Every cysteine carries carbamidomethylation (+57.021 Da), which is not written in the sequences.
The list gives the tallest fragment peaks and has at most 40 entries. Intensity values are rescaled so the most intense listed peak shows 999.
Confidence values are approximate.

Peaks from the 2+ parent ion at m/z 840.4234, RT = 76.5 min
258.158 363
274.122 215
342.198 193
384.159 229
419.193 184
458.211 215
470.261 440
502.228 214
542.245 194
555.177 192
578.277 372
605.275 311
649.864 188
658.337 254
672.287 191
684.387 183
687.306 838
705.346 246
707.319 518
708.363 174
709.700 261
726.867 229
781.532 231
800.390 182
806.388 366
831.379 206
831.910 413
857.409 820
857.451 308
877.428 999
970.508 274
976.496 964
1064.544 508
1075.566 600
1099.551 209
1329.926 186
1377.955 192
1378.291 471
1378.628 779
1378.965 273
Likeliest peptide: WVDGFVVAVEADSSAK
Estimated probability: 90%
Other candidates: none close
Modifications: none
Theoretical neutral mass: 1678.8203 Da
Share of listed intensity explained: 37%
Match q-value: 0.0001
Order not fixed by the main ion series: W1-G4, A11-K16
Ions assigned: 578.277 = y6+, 707.319 = y7+, 806.388 = y8+, 877.428 = y9+, 976.496 = y10+, 1075.566 = y11+, 458.211 = b4+, 605.275 = b5+, 258.158 = a2+, 831.910 = parent-NH3++, 419.193 = internal VDGF

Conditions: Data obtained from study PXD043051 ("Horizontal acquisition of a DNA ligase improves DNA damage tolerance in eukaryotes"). The sample originates from Adineta vaga. Proteins were cut into peptides with trypsin. The peptides were measured on timsTOF Pro.